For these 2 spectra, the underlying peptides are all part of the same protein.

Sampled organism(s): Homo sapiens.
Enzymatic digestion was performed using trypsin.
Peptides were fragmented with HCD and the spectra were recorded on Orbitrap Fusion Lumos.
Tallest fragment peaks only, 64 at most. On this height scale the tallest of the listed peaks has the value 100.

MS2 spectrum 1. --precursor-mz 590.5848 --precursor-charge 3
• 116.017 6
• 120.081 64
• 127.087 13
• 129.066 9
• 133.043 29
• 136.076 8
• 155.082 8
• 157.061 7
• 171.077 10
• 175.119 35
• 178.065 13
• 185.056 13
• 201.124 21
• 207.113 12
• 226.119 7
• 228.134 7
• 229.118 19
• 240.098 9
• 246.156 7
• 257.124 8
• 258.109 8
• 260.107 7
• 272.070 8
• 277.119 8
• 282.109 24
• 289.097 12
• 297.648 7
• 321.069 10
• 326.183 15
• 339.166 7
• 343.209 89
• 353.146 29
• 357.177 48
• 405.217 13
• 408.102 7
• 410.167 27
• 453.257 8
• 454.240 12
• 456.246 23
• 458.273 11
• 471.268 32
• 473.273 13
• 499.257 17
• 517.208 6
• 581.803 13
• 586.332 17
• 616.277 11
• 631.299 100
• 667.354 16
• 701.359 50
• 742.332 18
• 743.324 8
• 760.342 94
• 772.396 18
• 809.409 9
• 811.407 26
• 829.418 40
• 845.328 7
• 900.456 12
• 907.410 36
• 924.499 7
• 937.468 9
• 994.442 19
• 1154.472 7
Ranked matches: {"VEQVC[+57.0215]C[+57.0215]SFEC[+57.0215]QPAR": "high, 99%"}
Fragment assignments: 175.119 -> y1, 246.156 -> y2, 343.209 -> y3, 471.268 -> y4, 631.299 -> y5, 760.342 -> y6, 907.410 -> y7, 994.442 -> y8, 1154.472 -> y9, 229.118 -> b2, 357.177 -> b3, 456.246 -> b4, 616.277 -> b5, 326.183 -> y3-17, 453.257 -> y4-18, 454.240 -> y4-17, 742.332 -> y6-18, 339.166 -> b3-18, 845.328 -> b7-18, 201.124 -> a2, 226.119 -> int. QP, 228.134 -> int. QV, 240.098 -> int. EQ-18, 258.109 -> int. EQ, 260.107 -> int. VC[+57.0215], 277.119 -> int. FE, 289.097 -> int. C[+57.0215]Q, 321.069 -> int. C[+57.0215]C[+57.0215], 408.102 -> int. C[+57.0215]C[+57.0215]S, 517.208 -> int. EQVC[+57.0215], 120.081 -> imm F, 133.043 -> imm C(cam)

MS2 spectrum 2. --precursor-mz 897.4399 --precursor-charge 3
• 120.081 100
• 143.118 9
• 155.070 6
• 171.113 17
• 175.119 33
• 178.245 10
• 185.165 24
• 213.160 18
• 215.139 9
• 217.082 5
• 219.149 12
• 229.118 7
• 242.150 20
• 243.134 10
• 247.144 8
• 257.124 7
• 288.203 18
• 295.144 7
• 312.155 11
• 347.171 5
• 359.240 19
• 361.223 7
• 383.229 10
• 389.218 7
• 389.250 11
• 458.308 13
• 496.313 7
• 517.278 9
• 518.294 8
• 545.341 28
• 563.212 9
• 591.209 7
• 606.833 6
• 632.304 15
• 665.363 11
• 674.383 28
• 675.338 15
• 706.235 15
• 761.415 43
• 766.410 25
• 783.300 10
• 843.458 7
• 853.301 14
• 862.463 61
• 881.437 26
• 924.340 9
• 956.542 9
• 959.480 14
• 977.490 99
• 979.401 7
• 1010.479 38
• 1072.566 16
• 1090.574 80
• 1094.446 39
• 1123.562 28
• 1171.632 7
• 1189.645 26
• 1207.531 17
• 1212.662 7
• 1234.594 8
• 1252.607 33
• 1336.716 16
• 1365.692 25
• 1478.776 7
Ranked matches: {"AVAFQDC[+47.9847]PVDLFFVLDTSESVALR": "fairly high, 90%"}
Fragment assignments: 175.119 -> y1, 288.203 -> y2, 359.240 -> y3, 458.308 -> y4, 545.341 -> y5, 674.383 -> y6, 761.415 -> y7, 862.463 -> y8, 977.490 -> y9, 1090.574 -> y10, 1189.645 -> y11, 1336.716 -> y12, 171.113 -> b2, 242.150 -> b3, 389.218 -> b4, 517.278 -> b5, 632.304 -> b6, 783.300 -> b7, 1094.446 -> b10, 1207.531 -> b11, 959.480 -> y9-18, 1072.566 -> y10-18, 1171.632 -> y11-18, 143.118 -> a2, 361.223 -> a4, 185.165 -> int. VL-28, 213.160 -> int. VL, 217.082 -> int. DT, 219.149 -> int. FV-28, 229.118 -> int. DL, 247.144 -> int. FV, 295.144 -> int. FF, 312.155 -> int. PVD, 347.171 -> int. AFQ, 120.081 -> imm F

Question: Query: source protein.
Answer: Collagen alpha-1(VI) chain (COL6A1, P12109).

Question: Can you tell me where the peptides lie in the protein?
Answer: AVAFQDCPVDLFFVLDTSESVALR (28-51), VEQVCCSFECQPAR (243-256).

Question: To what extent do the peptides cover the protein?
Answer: 38 of 1028 amino acid residues (4%).